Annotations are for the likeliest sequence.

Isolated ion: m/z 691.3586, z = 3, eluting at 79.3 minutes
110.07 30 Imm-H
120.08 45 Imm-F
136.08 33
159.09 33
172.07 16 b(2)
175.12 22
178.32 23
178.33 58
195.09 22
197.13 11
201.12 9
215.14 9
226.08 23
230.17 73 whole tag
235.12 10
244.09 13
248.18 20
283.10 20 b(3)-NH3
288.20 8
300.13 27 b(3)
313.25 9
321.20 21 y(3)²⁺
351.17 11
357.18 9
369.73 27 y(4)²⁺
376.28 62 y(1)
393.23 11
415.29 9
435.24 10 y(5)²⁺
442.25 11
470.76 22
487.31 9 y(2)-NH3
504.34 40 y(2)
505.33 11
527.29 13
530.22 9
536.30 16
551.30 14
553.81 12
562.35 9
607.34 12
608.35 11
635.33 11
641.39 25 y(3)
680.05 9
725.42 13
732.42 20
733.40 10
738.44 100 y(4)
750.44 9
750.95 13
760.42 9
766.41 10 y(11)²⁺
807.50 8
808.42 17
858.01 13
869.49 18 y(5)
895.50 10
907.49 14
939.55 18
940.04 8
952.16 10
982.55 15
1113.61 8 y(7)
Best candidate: GNQLQEFAAMLMPHQK(+229.16)
Confidence in the match: almost certain, 99%
PTMs: a TMT 6/10/11-plex tag on K16
Calculated mass: 2071.0546 Da
Precursor error: -0.3 ppm
Matched intensity: 44%
Backbone bonds with an ion: 9 of 15
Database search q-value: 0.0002
Protein match: COP9 signalosome complex subunit 4 (COPS4, Q9BT78)
Position in protein: 275-290
Order taken from the database: G1-N2, L4-Q5, E6-A9, M10-L11

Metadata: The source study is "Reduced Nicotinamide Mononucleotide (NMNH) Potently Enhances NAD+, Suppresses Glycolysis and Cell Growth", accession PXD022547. Organism(s): Homo sapiens. Conditions of this sample: material: cultured cells. Enzymatic digestion was performed using trypsin. Instrument used: Orbitrap Fusion Lumos. Fragmentation used: HCD.